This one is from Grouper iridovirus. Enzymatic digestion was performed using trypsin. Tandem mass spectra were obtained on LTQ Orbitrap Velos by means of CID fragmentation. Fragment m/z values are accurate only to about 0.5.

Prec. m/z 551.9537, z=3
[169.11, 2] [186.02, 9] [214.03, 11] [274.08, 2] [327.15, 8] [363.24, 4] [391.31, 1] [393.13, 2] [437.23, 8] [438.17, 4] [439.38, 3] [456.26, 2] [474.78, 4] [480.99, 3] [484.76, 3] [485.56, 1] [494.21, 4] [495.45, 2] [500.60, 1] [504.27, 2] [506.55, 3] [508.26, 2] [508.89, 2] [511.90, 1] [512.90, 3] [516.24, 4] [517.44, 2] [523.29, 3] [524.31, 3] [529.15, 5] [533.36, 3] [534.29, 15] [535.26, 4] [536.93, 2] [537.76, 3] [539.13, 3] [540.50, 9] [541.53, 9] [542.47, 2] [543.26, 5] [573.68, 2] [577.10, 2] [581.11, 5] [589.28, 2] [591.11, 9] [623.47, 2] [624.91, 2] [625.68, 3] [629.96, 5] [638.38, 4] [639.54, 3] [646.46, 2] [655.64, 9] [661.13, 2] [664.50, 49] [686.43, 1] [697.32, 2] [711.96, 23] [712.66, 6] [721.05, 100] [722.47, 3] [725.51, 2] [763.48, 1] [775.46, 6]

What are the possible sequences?
  NVIFVIDKSGSMMGR 99%

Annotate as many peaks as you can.
a2+ 186.02
b2+ 214.03
b3+ 327.15
y9++ 484.76
y4+ 494.21
b9++ 508.89
y10++ 541.53
y11++ 591.11
y6+ 638.38
b12++ 646.46
y12-H2O++ or y12-NH3++ 655.64
y12++ 664.50
b13++ or y13-H2O++ 711.96
y13++ 721.05